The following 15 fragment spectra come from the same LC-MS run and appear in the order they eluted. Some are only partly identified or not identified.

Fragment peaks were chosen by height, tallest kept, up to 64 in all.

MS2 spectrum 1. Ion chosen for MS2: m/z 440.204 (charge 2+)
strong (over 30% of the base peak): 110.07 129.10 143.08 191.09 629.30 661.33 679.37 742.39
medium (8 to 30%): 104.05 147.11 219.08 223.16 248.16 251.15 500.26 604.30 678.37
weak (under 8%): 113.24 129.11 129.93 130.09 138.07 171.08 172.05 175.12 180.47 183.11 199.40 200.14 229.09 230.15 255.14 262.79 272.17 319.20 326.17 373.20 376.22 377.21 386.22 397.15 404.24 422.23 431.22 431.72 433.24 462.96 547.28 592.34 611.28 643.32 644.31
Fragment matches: 147.11 [y1 +K] | 248.16 [y2 +T] | 319.20 [y3 +A] | 376.22 [y4 +G] | 433.24 [y5 +G] | 547.28 [y6 +N] | 604.30 [y7 +G] | 661.33 [y8 +G] | 219.08 [b2 +SM] | 129.10 [y1-H2O] | 130.09 [y1-NH3] | 230.15 [y2-H2O] | 643.32 [y8-H2O] | 191.09 [a2] | 104.05 [immonium M]
First choice: SMGGNGGATK, firm
Formula: C33H58N12O14S; Monoisotopic mass: 878.3916 Da; Cleavage: one end was not made by the enzyme

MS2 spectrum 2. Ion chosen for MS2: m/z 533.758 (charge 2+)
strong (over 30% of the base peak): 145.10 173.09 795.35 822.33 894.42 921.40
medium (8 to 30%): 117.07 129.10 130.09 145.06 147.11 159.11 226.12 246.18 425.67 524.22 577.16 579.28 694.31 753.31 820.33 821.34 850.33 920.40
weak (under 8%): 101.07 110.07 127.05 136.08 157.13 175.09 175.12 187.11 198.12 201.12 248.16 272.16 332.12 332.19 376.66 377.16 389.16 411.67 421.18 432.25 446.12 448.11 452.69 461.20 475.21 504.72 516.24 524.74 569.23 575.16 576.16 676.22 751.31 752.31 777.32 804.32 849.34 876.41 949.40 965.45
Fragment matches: 147.11 [y1 +K] | 248.16 [y2 +T] | 579.28 [y4 +W(+15.99)E] | 694.31 [y5 +D] | 795.35 [y6 +T] | 894.42 [y7 +V] | 965.45 [y8 +A] | 173.09 [b2 +TA] | 272.16 [b3 +V] | 920.40 [b8] | 129.10 [y1-H2O] | 130.09 [y1-NH3] | 876.41 [y7-H2O] | 145.10 [a2]
First choice: TAVTDW(+15.99)ETK, fair

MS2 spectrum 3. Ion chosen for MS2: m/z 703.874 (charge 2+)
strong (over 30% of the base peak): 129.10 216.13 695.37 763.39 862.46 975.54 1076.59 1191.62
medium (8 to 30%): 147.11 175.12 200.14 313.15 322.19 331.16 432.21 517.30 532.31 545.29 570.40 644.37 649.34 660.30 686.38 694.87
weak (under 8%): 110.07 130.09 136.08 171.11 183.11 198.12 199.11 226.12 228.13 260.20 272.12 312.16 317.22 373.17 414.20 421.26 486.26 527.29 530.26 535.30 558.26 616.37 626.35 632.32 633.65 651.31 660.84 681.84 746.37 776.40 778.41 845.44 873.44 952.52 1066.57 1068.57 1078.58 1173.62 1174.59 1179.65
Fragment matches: 175.12 [y1 +R] | 322.19 [y2 +F] | 421.26 [y3 +V] | 535.30 [y4 +N] | 649.34 [y5 +N] | 763.39 [y6 +N] | 862.46 [y7 +V] | 975.54 [y8 +L] | 1076.59 [y9 +T] | 1191.62 [y10 +D] | 216.13 [b2 +SK] | 331.16 [b3 +D] | 432.21 [b4 +T] | 545.29 [b5 +L] | 644.37 [b6 +V] | 632.32 [y5-NH3] | 746.37 [y6-NH3] | 1174.59 [y10-NH3] | 198.12 [b2-H2O] | 199.11 [b2-NH3] | 313.15 [b3-H2O] | 414.20 [b4-H2O] | 527.29 [b5-H2O] | 626.35 [b6-H2O] | 517.30 [a5] | 616.37 [a6] | 694.87 [parent-H2O^2+] | 695.37 [parent-H2O^2+ isotope]
First choice: SKDTLVNNNVFR, firm
Formula: C60H99N19O20; Monoisotopic mass: 1405.7314 Da; Cleavage: one end was not made by the enzyme

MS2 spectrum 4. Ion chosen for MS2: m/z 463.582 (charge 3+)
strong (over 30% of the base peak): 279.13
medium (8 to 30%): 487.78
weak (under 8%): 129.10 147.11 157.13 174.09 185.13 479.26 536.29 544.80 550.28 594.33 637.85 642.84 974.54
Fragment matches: 147.11 [y1 +K] | 974.54 [y8] | 487.78 [y8^2+] | 544.80 [y9^2+ +N] | 594.33 [y10^2+ +V] | 637.85 [y11^2+ +S] | 129.10 [y1-H2O] | 479.26 [y8-NH3^2+] | 536.29 [y9-NH3^2+] | 174.09 [a2]
First choice: NSVNPFRLEGQK, good
Formula: C60H97N19O19; Monoisotopic mass: 1387.7208 Da; Cleavage: one end was not made by the enzyme

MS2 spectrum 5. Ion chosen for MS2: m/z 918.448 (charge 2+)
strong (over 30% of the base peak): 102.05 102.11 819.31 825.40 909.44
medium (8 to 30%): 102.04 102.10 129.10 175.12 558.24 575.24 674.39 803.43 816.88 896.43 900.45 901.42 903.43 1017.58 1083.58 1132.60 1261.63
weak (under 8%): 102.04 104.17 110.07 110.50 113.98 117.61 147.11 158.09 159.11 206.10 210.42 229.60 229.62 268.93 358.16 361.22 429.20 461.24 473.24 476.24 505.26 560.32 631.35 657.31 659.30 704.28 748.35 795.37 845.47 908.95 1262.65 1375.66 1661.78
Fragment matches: 175.12 [y1 +R] | 461.24 [y4 +QSA] | 560.32 [y5 +V] | 631.35 [y6 +A] | 1017.58 [y10] | 1132.60 [y11 +D] | 1261.63 [y12 +E] | 748.35 [y14^2+ +PD(+21.98)] | 825.40 [y16^2+ +PG] | 575.24 [b6] | 704.28 [b7 +E] | 819.31 [b8 +D] | 1375.66 [b14] | 1661.78 [b17 +QSA] | 158.09 [y1-NH3] | 816.88 [y16-NH3^2+] | 159.11 [a2] | 909.44 [parent-H2O^2+]
First choice: SVPGPDEDTATIAVQSAR, carrying a sodium ion in place of a proton (+21.982 Da) at an undetermined site, good

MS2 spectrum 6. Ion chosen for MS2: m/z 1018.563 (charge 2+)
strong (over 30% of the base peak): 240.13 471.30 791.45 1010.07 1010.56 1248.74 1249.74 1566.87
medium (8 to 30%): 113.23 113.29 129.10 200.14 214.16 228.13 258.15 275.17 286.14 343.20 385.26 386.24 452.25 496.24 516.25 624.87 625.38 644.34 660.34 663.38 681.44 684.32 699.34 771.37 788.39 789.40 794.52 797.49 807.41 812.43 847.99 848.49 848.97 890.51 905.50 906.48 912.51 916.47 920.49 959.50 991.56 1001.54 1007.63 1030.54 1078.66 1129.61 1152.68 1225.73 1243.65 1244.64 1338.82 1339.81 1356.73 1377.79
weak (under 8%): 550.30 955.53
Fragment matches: 385.26 [y3 +PLR] | 797.49 [y7] | 1248.74 [y11] | 624.87 [y11^2+] | 228.13 [b2 +QV] | 660.34 [b6] | 788.39 [b7 +Q] | 496.24 [b5-NH3] | 771.37 [b7-NH3] | 200.14 [a2]
First choice: QVIDGFQPPEKPTTLPLR, fair

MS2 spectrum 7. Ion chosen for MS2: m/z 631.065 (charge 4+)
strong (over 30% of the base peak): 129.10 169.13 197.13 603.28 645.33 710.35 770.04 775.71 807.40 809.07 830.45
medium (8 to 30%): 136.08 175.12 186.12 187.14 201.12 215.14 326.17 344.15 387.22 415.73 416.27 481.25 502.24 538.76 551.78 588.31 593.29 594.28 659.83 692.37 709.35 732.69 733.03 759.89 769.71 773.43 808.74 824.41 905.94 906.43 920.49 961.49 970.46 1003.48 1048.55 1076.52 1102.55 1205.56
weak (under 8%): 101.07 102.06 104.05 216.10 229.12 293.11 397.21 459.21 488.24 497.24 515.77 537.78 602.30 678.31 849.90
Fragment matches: -
First choice: not identified

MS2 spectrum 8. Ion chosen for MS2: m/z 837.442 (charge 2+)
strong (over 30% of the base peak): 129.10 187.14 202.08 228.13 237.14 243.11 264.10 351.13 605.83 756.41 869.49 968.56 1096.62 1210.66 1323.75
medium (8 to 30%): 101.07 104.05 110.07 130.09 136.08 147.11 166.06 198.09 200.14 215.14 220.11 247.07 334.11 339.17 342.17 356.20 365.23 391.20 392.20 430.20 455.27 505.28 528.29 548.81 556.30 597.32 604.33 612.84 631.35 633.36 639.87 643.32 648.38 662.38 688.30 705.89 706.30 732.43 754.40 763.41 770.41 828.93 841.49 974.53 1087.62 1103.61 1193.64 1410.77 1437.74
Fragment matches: 264.10 [y2 +NM] | 351.13 [y3 +S] | 1437.74 [y12] | 237.14 [b2 +VH] | 365.23 [b3 +K] | 528.29 [b4 +Y] | 643.32 [b5 +D] | 756.41 [b6 +L] | 869.49 [b7 +L] | 968.56 [b8 +V] | 1096.62 [b9 +Q] | 548.81 [b9^2+] | 1210.66 [b10 +N] | 605.83 [b10^2+] | 1323.75 [b11 +I] | 662.38 [b11^2+] | 1410.77 [b12 +S] | 705.89 [b12^2+] | 247.07 [y2-NH3] | 334.11 [y3-NH3] | 1193.64 [b10-NH3] | 597.32 [b10-NH3^2+] | 754.40 [b13-NH3^2+] | 841.49 [a7] | 828.93 [parent-NH3^2+] | 200.14 [internal-VQ-CO] | 202.08 [internal-SN] | 228.13 [internal-VQ] | 243.11 [internal-QN] | 356.20 [internal-QNI] | 101.07 [immonium Q] | 104.05 [immonium M] | 110.07 [immonium H] | 136.08 [immonium Y]
First choice: VHKYDLLVQNISNM, firm
Formula: C74H120N20O22S; Monoisotopic mass: 1672.8607 Da; Cleavage: one end was not made by the enzyme

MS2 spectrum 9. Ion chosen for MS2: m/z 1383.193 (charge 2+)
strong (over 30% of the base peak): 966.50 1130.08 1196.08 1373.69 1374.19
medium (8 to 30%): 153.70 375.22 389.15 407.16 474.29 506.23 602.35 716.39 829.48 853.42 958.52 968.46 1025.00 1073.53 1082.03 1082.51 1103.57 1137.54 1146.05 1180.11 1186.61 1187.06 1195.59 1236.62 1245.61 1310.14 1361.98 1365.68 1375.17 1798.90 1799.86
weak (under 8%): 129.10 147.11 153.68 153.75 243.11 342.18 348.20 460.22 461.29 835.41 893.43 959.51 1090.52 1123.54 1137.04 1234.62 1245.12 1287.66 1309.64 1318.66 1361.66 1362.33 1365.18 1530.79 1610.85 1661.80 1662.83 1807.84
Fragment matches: 147.11 [y1 +K] | 375.22 [y3 +VE] | 474.29 [y4 +V] | 602.35 [y5 +Q] | 716.39 [y6 +N] | 829.48 [y7 +I] | 958.52 [y8 +E] | 1073.53 [y9 +D] | 1186.61 [y10 +L] | 1287.66 [y11 +T] | 1530.79 [y13 +NE] | 1661.80 [y14 +M] | 1798.90 [y15 +H] | 1130.08 [y19^2+] | 1236.62 [y21^2+ +NV] | 407.16 [b3 +EYN] | 506.23 [b4 +V] | 853.42 [b7 +PIH] | 966.50 [b8 +I] | 1103.57 [b9 +H] | 1234.62 [b10 +M] | 968.46 [b16^2+] | 1025.00 [b17^2+ +I] | 1082.03 [b18^2+ +N] | 1146.05 [b19^2+ +Q] | 1195.59 [b20^2+ +V] | 1245.12 [b21^2+ +V] | 1309.64 [b22^2+ +E] | 129.10 [y1-H2O] | 389.15 [b3-H2O] | 835.41 [b7-H2O] | 1137.04 [b19-H2O^2+] | 1137.54 [b19-NH3^2+] | 1187.06 [b20-NH3^2+] | 1373.69 [parent-H2O^2+] | 1374.19 [parent-NH3^2+] | 243.11 [internal-NQ] | 342.18 [internal-NQV] | 348.20 [internal-PIH] | 461.29 [internal-PIHI] | 1196.08 [b20^2+ isotope] | 1310.14 [b22^2+ isotope]
First choice: EYNVPIHIHMNETLDEINQVVEK as its M+1 isotope, firm
Formula: C121H190N32O40S; Monoisotopic mass: 2763.3538 Da

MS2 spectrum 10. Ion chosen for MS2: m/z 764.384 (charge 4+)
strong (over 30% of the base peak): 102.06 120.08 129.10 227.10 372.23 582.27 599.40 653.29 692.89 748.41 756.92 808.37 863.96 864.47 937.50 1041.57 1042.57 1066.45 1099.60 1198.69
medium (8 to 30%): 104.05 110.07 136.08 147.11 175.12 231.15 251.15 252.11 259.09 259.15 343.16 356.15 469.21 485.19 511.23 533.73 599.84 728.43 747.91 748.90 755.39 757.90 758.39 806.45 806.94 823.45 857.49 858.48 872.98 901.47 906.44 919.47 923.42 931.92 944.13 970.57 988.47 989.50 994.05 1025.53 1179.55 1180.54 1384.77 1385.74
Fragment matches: 175.12 [y1 +R] | 599.40 [y5] | 728.43 [y6 +E] | 857.49 [y7 +E] | 970.57 [y8 +I] | 1099.60 [y9 +E] | 1198.69 [y10 +V] | 599.84 [y10^2+] | 1384.77 [y11 +W] | 692.89 [y11^2+] | 756.92 [y12^2+ +Q] | 806.45 [y13^2+ +V] | 863.96 [y14^2+ +D] | 937.50 [y15^2+ +F] | 994.05 [y16^2+ +L] | 251.15 [b2 +HL] | 511.23 [b4 +ME] | 582.27 [b5 +A] | 808.37 [b7 +PE] | 469.21 [b8^2+ +E] | 1066.45 [b9 +E] | 533.73 [b9^2+] | 1179.55 [b10 +L] | 747.91 [y12-H2O^2+] | 748.41 [y12-NH3^2+] | 227.10 [internal-PE] | 259.09 [internal-EE] | 343.16 [internal-DVQ] | 356.15 [internal-PEE] | 485.19 [internal-PEEE] | 102.06 [immonium E] | 104.05 [immonium M] | 110.07 [immonium H] | 120.08 [immonium F] | 864.47 [y14^2+ isotope]
First choice: HLMEAPEEELFDVQWVEIEEPKKAR as its M+2 isotope, firm
Formula: C137H210N34O43S; Monoisotopic mass: 3051.5012 Da

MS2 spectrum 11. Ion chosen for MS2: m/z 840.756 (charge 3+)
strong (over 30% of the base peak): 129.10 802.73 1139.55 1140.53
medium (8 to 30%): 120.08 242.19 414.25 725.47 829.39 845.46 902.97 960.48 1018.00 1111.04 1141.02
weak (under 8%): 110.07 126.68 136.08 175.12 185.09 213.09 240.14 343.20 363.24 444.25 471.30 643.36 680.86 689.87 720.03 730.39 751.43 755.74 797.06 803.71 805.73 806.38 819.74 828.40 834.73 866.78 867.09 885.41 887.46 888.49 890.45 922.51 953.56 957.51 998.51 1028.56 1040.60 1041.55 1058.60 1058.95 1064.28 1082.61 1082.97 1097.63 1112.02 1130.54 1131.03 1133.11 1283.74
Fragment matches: 175.12 [y1 +R] | 845.46 [y13^2+] | 902.97 [y14^2+ +D] | 960.48 [y15^2+ +D] | 1018.00 [y16^2+ +D] | 1111.04 [y18^2+ +GE] | 1139.55 [y19^2+ +G] | 802.73 [y20^3+ +K] | 242.19 [b2 +LK] | 1130.54 [y19-H2O^2+] | 1131.03 [y19-NH3^2+] | 834.73 [parent-NH3^3+] | 136.08 [immonium Y]
First choice: LKGGEDDDIYEIINYSSYLRR as its M+1 isotope, good
Formula: C111H171N29O38; Monoisotopic mass: 2518.2340 Da

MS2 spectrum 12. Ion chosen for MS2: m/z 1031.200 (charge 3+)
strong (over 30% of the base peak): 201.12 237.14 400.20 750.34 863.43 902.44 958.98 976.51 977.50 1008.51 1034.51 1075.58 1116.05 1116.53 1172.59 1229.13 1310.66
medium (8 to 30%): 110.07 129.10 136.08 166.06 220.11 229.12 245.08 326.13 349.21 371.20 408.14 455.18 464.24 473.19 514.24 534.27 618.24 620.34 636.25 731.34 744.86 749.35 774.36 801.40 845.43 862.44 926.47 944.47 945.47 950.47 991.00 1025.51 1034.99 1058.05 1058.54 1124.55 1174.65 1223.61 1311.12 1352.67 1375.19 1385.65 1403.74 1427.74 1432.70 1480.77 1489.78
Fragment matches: 371.20 [y3 +HSK] | 534.27 [y4 +Y] | 750.34 [y6 +SE] | 863.43 [y7 +I] | 976.51 [y8 +L] | 1075.58 [y9 +V] | 1174.65 [y10 +V] | 1489.78 [y13 +SDL] | 1427.74 [y25^2+] | 237.14 [b2 +VH] | 400.20 [b3 +Y] | 514.24 [b4 +N] | 774.36 [b6 +PY] | 944.47 [b8 +GL] | 744.86 [b13^2+] | 801.40 [b14^2+ +L] | 902.44 [b16^2+ +SD] | 958.98 [b17^2+ +L] | 1008.51 [b18^2+ +V] | 1058.05 [b19^2+ +V] | 129.10 [y1-H2O] | 845.43 [y7-H2O] | 1058.54 [y9-NH3] | 950.47 [b17-NH3^2+] | 201.12 [internal-LS] | 229.12 [internal-DL] | 110.07 [immonium H] | 136.08 [immonium Y] | 945.47 [b8 isotope]
First choice: VHYNPYGLKTDAELSDLVVLISEYHSK as its M+1 isotope, firm
Formula: C141H216N34O44; Monoisotopic mass: 3089.5710 Da

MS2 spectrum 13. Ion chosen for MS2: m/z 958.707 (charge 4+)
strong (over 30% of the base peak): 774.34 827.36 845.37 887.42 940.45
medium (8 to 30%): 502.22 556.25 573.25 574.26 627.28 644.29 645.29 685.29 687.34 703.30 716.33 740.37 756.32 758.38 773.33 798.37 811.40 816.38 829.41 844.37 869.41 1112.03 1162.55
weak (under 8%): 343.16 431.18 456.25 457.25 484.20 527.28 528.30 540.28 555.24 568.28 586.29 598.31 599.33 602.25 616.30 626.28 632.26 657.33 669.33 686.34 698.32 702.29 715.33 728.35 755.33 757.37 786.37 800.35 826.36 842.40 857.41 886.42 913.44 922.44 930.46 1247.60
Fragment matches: 1112.03 [y19^2+] | 1162.55 [y20^2+ +T] | 1247.60 [y22^2+ +GI] | 800.35 [b8-H2O]
First choice: GEGEQFAVVFAAMGITGEESNYFMDEFKKTGALEK as its M+1 isotope, tentative

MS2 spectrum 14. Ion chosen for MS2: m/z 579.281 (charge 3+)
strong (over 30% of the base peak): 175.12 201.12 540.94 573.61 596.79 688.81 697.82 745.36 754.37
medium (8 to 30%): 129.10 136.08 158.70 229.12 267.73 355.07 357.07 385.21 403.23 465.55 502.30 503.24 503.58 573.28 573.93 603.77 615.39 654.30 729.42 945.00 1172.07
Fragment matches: 175.12 [y1 +R] | 403.23 [y3 +VE] | 502.30 [y4 +V] | 615.39 [y5 +L] | 729.42 [y6 +N] | 654.30 [y10^2+] | 697.82 [y11^2+ +S] | 465.55 [y11^3+] | 754.37 [y12^2+ +L] | 503.24 [y12^3+] | 540.94 [y13^3+ +L] | 229.12 [b2 +DL] | 385.21 [y3-H2O] | 688.81 [y11-H2O^2+] | 745.36 [y12-H2O^2+] | 201.12 [a2] | 573.28 [parent-H2O^3+] | 573.61 [parent-NH3^3+] | 136.08 [immonium Y] | 503.58 [y12^3+ isotope]
First choice: DLLSDYVYNLVVER with a calcium ion in place of two protons (+37.947 Da) (unlocalised), good

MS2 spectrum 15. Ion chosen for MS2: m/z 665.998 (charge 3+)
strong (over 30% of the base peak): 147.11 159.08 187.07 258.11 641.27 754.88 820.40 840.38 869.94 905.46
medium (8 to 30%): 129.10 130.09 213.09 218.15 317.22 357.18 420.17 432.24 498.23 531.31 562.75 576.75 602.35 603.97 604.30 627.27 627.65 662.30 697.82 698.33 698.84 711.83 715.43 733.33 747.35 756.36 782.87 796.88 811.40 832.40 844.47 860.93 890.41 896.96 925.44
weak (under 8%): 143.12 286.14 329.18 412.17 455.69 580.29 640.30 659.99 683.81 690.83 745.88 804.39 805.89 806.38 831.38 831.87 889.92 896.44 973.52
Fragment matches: 147.11 [y1 +K] | 218.15 [y2 +A] | 317.22 [y3 +V] | 432.24 [y4 +D] | 531.31 [y5 +V] | 602.35 [y6 +A] | 715.43 [y7 +I] | 844.47 [y8 +E] | 973.52 [y9 +E] | 754.88 [y14^2+] | 820.40 [y15^2+ +M] | 869.94 [y16^2+ +V] | 580.29 [y16^3+] | 905.46 [y17^2+ +A] | 603.97 [y17^3+] | 627.65 [y18^3+ +A] | 187.07 [b2 +DA] | 258.11 [b3 +A] | 357.18 [b4 +V] | 129.10 [y1-H2O] | 130.09 [y1-NH3] | 745.88 [y14-H2O^2+] | 811.40 [y15-H2O^2+] | 860.93 [y16-H2O^2+] | 896.44 [y17-H2O^2+] | 896.96 [y17-NH3^2+] | 159.08 [a2] | 329.18 [a4] | 659.99 [parent-H2O^3+] | 286.14 [internal-AVD] | 604.30 [y17^3+ isotope]
First choice: DAAVMLAEALEEIAVDVAK with a potassium ion in place of a proton (+37.956 Da); the site is not settled, good

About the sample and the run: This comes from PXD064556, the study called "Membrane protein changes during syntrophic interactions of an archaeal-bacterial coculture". Species listed for the study: Nitratidesulfovibrio vulgaris str. Hildenborough and Methanococcus maripaludis S2. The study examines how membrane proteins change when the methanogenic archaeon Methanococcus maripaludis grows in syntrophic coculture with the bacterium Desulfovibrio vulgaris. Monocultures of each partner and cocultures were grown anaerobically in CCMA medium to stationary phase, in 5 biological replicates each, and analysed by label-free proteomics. Experimental condition: treatment: monoculture; material: whole cells; medium: CCMA medium, anaerobic, 37 °C; time: stationary phase. Digestion was done with trypsin. Fragmentation: HCD; instrument: Orbitrap Exploris 480.